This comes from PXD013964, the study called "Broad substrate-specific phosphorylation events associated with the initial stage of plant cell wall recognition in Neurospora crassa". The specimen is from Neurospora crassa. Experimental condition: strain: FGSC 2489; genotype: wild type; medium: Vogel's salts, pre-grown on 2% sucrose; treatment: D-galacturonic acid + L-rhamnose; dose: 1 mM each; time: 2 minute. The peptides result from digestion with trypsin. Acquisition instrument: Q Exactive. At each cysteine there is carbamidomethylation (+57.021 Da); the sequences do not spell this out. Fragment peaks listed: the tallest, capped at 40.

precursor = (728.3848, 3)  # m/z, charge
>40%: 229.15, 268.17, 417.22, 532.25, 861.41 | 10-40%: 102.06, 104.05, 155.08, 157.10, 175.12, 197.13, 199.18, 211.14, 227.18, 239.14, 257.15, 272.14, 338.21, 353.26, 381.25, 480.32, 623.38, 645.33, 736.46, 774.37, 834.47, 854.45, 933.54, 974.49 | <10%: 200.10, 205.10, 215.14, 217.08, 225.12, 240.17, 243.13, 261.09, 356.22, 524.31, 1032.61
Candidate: E(me)IVPGLIVGGMELSEIDGANR
Assignment confidence: 85%
Other possibilities: -
Chemical formula: C94H159N25O32S
Precursor error: +1.0 ppm
Intensity explained: 85%
Bond coverage: 11 of 20
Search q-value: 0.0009
Organism: Neurospora crassa
Observed mass: 2182.133 Da
Peaks accounted for: Imm-E = 102.06 | Imm-M = 104.05 | int. PG = 155.08 | int. VG = 157.10 | y1 = 175.12 | int. VP = 197.13 | int. LI-CO = 199.18 | int. EL-CO = 215.14 | int. SE = 217.08 | int. EL-H2O = 225.12 | int. LI = 227.18 | a2 = 229.15 | b2-H2O = 239.14 | int. EL = 243.13 | b2 = 257.15 | int. ME = 261.09 | int. PGL = 268.17 | y2-NH3 = 272.14 | b3-H2O = 338.21 | b3 = 356.22 | int. PGLI = 381.25 | y4 = 417.22 | int. PGLIV = 480.32 | y5 = 532.25 | b6 = 623.38 | y6 = 645.33 | b7 = 736.46 | y7 = 774.37 | y8 = 861.41 | y9 = 974.49